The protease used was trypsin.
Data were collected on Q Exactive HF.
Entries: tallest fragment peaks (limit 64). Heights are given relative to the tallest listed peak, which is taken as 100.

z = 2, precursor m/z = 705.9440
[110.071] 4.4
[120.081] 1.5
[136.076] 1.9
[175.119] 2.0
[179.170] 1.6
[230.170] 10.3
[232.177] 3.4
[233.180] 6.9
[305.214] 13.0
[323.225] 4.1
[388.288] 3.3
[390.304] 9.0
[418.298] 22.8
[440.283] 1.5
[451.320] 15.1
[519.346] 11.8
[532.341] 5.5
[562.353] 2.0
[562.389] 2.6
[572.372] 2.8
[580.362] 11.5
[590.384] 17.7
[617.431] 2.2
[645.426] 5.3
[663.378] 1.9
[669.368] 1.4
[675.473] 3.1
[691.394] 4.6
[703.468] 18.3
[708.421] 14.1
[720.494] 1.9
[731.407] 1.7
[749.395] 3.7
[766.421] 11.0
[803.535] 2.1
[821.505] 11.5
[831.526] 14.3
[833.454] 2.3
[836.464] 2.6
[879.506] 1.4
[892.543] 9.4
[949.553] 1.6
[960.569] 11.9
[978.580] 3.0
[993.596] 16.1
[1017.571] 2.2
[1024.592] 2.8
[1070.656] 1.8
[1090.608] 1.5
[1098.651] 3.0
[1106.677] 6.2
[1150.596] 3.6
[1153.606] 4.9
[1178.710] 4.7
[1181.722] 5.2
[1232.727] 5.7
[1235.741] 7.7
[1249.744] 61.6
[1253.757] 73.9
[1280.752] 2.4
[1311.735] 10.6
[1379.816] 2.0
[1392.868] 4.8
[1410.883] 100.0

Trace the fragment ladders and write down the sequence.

Taking the precursor at m/z 705.9440 with its charge of 2+, we get a neutral mass of 1409.873 Da.

In the y series, reading runs from the C-terminus and begins at water plus a proton (19.018):
y1 451.320: +432.302 = K(+304.21)
y2 580.362: +129.042 = E
y3 708.421: +128.059 = Q
y4 821.505: +113.084 = L/I
y5 892.543: +71.038 = A
y6 993.596: +101.053 = T
Last y ion to whole peptide (MH+): 417.28 = L/I with the terminal +304.21

Reading from the N-terminal end, the b series starts at a proton (1.007):
b1 418.298: +417.291 = L/I with the terminal +304.21
b2 519.346: +101.048 = T
b3 590.384: +71.038 = A
b4 703.468: +113.084 = L/I
b5 831.526: +128.058 = Q
b6 960.569: +129.043 = E
Between the last b ion and the whole peptide (MH+ - H2O): 432.30 = K(+304.21)

[+304.2071]-LTALQEK[+304.2071] matches; calculated mass 1409.874 Da. The steps do not tell L from I, so the letters chosen there are not shown by the ladders.

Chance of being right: 99%
Ion assignments:
305.214: intact tag
390.304: a1
418.298: b1
451.320: y1
519.346: b2
562.353: y2-18
562.389: a3
572.372: b3-18
580.362: y2
590.384: b3
675.473: a4
691.394: y3-17
703.468: b4
708.421: y3
803.535: a5
821.505: y4
831.526: b5
892.543: y5
960.569: b6
993.596: y6
1410.883: prec